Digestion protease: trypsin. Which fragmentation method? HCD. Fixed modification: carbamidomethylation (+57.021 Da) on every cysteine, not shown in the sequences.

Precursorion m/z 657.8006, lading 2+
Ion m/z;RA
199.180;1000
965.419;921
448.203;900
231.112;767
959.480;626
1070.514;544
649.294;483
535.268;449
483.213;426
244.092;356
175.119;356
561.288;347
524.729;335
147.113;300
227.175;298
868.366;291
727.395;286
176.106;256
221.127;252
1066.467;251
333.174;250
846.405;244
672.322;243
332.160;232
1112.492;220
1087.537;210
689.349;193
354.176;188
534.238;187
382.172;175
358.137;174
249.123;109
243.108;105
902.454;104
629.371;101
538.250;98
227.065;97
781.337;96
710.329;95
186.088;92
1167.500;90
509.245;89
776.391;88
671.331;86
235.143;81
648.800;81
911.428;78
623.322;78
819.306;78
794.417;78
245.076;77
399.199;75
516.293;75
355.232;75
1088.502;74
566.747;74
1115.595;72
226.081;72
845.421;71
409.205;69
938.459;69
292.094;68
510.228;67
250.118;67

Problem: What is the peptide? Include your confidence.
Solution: FTTPSNEEFDK (0.90)

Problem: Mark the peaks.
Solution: 965.42 = y8; 231.11 = b2-H2O; 483.21 = y8^2; 524.73 = y9-H2O^2; 147.11 = y1; 868.37 = y7; 221.13 = a2; 1066.47 = y9; 332.16 = b3-H2O; 249.12 = b2; 538.25 = y4; 781.34 = y6; 409.21 = y3